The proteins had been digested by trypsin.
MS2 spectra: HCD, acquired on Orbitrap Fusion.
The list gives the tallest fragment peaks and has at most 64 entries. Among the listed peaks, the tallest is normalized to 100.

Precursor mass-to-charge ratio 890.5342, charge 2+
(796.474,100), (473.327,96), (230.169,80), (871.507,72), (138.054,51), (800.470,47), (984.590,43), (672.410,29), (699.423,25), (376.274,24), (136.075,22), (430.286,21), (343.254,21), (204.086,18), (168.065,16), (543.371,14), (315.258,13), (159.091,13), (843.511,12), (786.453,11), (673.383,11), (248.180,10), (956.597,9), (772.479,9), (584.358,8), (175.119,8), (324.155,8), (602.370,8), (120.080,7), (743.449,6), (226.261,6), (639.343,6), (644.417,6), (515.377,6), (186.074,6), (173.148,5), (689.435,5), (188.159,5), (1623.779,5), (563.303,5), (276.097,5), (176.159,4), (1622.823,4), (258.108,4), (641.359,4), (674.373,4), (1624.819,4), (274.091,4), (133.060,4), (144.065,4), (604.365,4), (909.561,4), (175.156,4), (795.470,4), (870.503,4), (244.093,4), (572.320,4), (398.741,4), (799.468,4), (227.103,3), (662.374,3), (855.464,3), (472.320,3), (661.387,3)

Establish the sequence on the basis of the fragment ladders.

The 2+ precursor ion, m/z 890.5342, has neutral mass 1779.054 Da.

y series, C-terminal end first, starting from the mass of water plus a proton (19.018):
y1 376.274: +357.256 = K(+229.16)
y2 473.327: +97.053 = P
y3 602.370: +129.043 = E
y4 699.423: +97.053 = P
y5 796.474: +97.051 = P
y6 909.561: +113.087 = L/I
From: last y ion; to: whole peptide (MH+); difference: 870.50 = a gap, left open

b series, N-terminal end first, starting from the mass of a proton (1.007):
b1 343.254: +342.247 = L/I with the terminal +229.16
b2 430.286: +87.032 = S
b3 543.371: +113.085 = L/I
b4 672.410: +129.039 = E
b5 800.470: +128.060 = Q
b6 871.507: +71.037 = A
b7 984.590: +113.083 = L/I

This spectrum was matched to [TMT6plex]-LSLEQALPPEPK[TMT6plex], which has a computed mass of 1779.055 Da. The ladders do not distinguish L from I.

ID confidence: 99%
Ion assignments: 796.474: y5, 473.327: y2, 230.169: cleaved tag, 871.507: b6, 800.470: b5, 984.590: b7, 672.410: b4, 699.423: y4, 376.274: y1, 430.286: b2, 343.254: b1, 543.371: b3, 315.258: a1, 843.511: a6, 956.597: a7, 772.479: a5, 584.358: y3-H2O, 324.155: PPE internal, 602.370: y3, 644.417: a4, 515.377: a3, 258.108: EQ internal, 909.561: y6, 227.103: PE internal